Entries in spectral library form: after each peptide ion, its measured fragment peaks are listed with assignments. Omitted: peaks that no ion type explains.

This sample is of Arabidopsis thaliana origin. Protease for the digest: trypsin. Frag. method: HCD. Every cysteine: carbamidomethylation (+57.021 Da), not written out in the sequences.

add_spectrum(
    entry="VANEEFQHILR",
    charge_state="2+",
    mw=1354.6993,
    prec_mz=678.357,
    ms2=[(120.081, 1000, "immonium F"), (175.119, 654, "y(1)"), (538.347, 507, "y(4)"), (942.519, 486, "y(7)"), (813.474, 464, "y(6)"), (288.203, 431, "y(2)"), (171.113, 399, "b(2)"), (110.072, 379, "immonium H"), (666.410, 352, "y(5)"), (143.118, 293, "a(2)"), (285.156, 293, "b(3)"), (401.285, 169, "y(3)"), (244.093, 163, "int NE"), (649.385, 100, "y(5)-NH3"), (226.082, 96, "int NE-H2O"), (158.092, 81, "y(1)-NH3")]
)
Match confidence: high